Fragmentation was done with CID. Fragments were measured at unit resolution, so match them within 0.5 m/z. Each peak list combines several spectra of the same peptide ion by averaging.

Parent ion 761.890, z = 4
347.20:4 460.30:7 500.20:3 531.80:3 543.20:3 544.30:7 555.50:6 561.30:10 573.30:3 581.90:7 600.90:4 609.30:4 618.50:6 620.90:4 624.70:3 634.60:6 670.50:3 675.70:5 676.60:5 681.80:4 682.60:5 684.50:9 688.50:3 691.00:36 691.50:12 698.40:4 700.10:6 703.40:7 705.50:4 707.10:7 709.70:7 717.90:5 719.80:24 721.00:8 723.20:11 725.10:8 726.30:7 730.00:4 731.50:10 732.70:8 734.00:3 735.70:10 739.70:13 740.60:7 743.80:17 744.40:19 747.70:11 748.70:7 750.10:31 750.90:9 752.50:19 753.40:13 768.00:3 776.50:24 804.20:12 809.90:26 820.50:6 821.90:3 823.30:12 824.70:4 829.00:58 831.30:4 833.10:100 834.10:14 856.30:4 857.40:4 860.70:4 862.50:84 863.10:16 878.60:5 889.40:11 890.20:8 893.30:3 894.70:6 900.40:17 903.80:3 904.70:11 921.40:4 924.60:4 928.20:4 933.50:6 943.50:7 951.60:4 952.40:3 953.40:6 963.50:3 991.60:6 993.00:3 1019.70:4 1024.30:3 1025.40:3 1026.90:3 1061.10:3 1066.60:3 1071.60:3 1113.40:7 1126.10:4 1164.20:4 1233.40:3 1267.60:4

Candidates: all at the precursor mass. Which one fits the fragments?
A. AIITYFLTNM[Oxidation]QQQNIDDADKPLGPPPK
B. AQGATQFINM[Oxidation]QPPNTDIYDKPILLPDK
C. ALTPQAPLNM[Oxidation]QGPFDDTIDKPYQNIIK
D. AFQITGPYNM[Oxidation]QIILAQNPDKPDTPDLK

Answer: D
b and y ion matches: 8 for A, 7 for B, 5 for C and 22 for D.

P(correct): 99%
Identified fragments: 833.10 -> y15(2+), 862.50 -> y23(3+), 829.00 -> y22(3+), 691.00 -> b12(2+), 809.90 -> y21(3+), 776.50 -> y14(2+), 719.80 -> y13(2+), 900.40 -> y24(3+), 804.20 -> b14(2+), 747.70 -> b13(2+), 889.40 -> y16(2+), 723.20 -> y19(3+), 561.30 -> b5, 684.50 -> y12(2+), 460.30 -> b4, 1267.60 -> b11, 347.20 -> b3, 573.30 -> y5, 688.50 -> y6